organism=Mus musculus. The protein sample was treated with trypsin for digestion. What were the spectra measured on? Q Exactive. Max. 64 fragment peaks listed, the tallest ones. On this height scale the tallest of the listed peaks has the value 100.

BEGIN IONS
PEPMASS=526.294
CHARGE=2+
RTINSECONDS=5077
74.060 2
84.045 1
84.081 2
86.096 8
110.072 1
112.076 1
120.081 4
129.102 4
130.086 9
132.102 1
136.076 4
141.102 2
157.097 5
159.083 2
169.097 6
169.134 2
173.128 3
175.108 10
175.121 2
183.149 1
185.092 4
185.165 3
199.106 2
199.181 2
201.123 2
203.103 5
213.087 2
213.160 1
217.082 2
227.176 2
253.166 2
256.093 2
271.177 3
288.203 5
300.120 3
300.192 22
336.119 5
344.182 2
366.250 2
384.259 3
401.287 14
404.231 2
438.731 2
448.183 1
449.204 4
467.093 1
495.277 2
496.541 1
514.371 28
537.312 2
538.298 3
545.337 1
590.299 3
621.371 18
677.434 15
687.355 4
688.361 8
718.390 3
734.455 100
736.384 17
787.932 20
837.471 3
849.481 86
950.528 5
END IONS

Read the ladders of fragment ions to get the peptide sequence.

The 2+ precursor ion, m/z 526.294, has neutral mass 1050.573 Da.

Start at 19.018 (water plus a proton) and follow the y series from the C-terminus:
y1 132.102: +113.084 = L/I
y2 288.203: +156.101 = R
y3 401.287: +113.084 = L/I
y4 514.371: +113.084 = L/I
y5 677.434: +163.063 = Y
y6 734.455: +57.021 = G
y7 849.481: +115.026 = D
y8 950.528: +101.047 = T
From the last y ion up to MH+: 101.05 = T

The matched peptide reads TTDGYLLRL and has a calculated mass of 1050.571 Da. The steps do not tell L from I, so the letters chosen there are not shown by the ladders.

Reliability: 99%
Assigned peaks: 734.46 -> y6, 849.48 -> y7, 514.37 -> y4, 677.43 -> y5, 401.29 -> y3, 175.11 -> a2, 86.10 -> imm. L/I, 336.12 -> internal DGY, 288.20 -> y2, 203.10 -> b2, 950.53 -> y8, 185.09 -> b2-H2O, 449.20 -> internal DGYL, 136.08 -> imm. Y, 300.12 -> b3-H2O, 271.18 -> y2-NH3, 384.26 -> y3-NH3, 217.08 -> internal TD, 199.18 -> internal LL-CO, 74.06 -> a1, 227.18 -> internal LL, 132.10 -> y1